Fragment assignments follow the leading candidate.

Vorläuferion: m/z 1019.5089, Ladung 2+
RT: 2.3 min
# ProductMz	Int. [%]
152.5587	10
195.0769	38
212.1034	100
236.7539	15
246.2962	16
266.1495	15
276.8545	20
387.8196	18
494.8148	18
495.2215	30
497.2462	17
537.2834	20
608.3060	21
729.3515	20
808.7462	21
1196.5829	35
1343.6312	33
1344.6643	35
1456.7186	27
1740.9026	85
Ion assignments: 495.2215 [y4], 608.3060 [y5], 1196.5829 [y11], 1343.6312 [y12], 1456.7186 [y13], 212.1034 [b2], 195.0769 [b2-NH3]
Rank 1: NPSPSVIFSDLSSVLSC(+57.02)TK (confidence 0.90)
Theoretical neutral mass: 2037.0089 Da | Bonds covered: 6 of 18 | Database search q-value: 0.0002 | Precursor neutral mass: 2037.003 Da

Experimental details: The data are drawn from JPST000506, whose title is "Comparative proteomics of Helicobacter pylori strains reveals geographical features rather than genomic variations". Peptides were generated by digestion with trypsin.